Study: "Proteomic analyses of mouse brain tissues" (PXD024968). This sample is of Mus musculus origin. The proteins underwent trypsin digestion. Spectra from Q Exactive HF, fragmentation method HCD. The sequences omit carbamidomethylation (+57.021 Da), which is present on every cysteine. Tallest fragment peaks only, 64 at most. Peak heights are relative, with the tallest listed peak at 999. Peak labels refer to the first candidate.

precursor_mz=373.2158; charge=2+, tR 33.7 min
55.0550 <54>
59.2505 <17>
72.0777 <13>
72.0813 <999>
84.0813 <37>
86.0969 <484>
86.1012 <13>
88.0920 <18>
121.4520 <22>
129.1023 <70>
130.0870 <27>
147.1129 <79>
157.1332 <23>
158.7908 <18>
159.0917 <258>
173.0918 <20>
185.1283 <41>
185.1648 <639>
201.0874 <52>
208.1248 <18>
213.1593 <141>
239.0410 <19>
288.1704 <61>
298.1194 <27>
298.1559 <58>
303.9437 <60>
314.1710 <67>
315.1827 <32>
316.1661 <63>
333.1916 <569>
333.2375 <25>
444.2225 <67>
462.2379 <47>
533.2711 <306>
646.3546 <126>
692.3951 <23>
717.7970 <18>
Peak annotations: 462.2379 -> y4, 533.2711 -> y5 +A, 646.3546 -> y6 +I, 213.1593 -> b2 +VI, 444.2225 -> y4-H2O, 185.1648 -> a2, 157.1332 -> IA-CO internal, 173.0918 -> AT internal, 185.1283 -> IA internal, 72.0813 -> V immonium, 86.0969 -> L/I immonium
Proposed sequence: VIAATN[Deamidated]R
P(correct): 0.80
Lower-ranked matches: something unlisted [0.20]
Neutral mass: 744.417 Da